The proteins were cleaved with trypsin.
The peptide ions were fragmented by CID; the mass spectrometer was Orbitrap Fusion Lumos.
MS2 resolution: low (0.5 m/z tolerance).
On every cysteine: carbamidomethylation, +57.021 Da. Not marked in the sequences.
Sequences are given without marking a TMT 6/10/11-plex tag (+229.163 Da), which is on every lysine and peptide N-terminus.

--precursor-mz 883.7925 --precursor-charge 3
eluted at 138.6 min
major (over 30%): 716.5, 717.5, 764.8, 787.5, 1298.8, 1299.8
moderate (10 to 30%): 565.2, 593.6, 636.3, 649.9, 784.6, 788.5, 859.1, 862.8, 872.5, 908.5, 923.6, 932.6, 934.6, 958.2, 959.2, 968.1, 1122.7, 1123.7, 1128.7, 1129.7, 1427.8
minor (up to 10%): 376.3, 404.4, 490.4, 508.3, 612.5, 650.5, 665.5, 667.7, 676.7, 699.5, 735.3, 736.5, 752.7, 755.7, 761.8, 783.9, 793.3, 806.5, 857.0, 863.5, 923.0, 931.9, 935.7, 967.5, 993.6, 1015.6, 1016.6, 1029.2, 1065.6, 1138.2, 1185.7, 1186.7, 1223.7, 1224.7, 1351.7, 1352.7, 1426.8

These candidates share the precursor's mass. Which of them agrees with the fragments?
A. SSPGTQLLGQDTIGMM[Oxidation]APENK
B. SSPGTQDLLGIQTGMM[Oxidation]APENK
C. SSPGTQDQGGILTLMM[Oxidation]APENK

Chosen: B (SSPGTQDLLGIQTGMM[Oxidation]APENK). In terms of matched b and y ions, the counts are 10 for A, 19 for B and 9 for C.

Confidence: 0.90
Runners-up: SSPGTQDLLGIQTGM[Oxidation]MAPENK 0.05
Peaks accounted for, assuming the first: 404.4 is b2, 490.4 is y2, 593.6 is b10++, 612.5 is y9++, 649.9 is b11++, 676.7 is y10++, 699.5 is y4-NH3, 716.5 is y4, 717.5 is y4 M+1, 761.8 is y12++, 764.8 is b13++, 783.9 is b14-H2O++, 787.5 is y5 or b6, 934.6 is y6, 935.7 is y6 M+1, 967.5 is b17++, 1015.6 is b8, 1016.6 is b8 M+1, 1065.6 is y7, 1122.7 is y8, 1128.7 is b9, 1129.7 is b9 M+1, 1185.7 is b10, 1186.7 is b10 M+1, 1223.7 is y9, 1224.7 is y9 M+1, 1298.8 is b11, 1351.7 is y10, 1352.7 is y10 M+1, 1426.8 is b12